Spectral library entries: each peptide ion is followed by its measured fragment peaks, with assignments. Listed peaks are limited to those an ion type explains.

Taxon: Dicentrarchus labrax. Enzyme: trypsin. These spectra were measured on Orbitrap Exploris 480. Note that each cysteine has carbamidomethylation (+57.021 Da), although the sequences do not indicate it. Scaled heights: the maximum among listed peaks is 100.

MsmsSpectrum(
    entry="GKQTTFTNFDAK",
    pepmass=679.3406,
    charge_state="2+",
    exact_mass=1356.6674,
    msms={120.081: (10, "imm(F)"), 129.102: (100, "y(1)-18"), 130.087: (10, "y(1)-17"), 147.113: (19, "y(1)"), 168.113: (5, "b(2)-18"), 169.097: (11, "b(2)-17"), 186.124: (58, "b(2)"), 200.140: (4, "y(2)-18"), 201.124: (4, "y(2)-17"), 212.103: (4, "internal-QT-18"), 218.150: (33, "y(2)"), 230.115: (6, "internal-QT"), 296.171: (13, "b(3)-18"), 297.158: (3, "b(3)-17"), 314.182: (23, "b(3)"), 333.176: (12, "y(3)"), 363.168: (3, "internal-FTN"), 415.233: (7, "b(4)"), 478.197: (5, "internal-TNFD"), 480.247: (13, "y(4)"), 577.779: (12, "y(10)-18(2+)"), 594.290: (13, "y(5)"), 663.340: (4, "b(6)"), 670.339: (8, "precursor-18(2+)"), 670.834: (11, "precursor-17(2+)"), 695.336: (27, "y(6)"), 824.386: (3, "y(7)-18"), 842.403: (25, "y(7)"), 943.453: (32, "y(8)"), 1008.475: (4, "b(9)-17"), 1026.487: (5, "y(9)-18"), 1044.499: (53, "y(9)"), 1140.537: (7, "b(10)"), 1154.554: (7, "y(10)-18"), 1155.535: (20, "y(10)-17"), 1172.557: (23, "y(10)")}
)
Conf.: high, 99%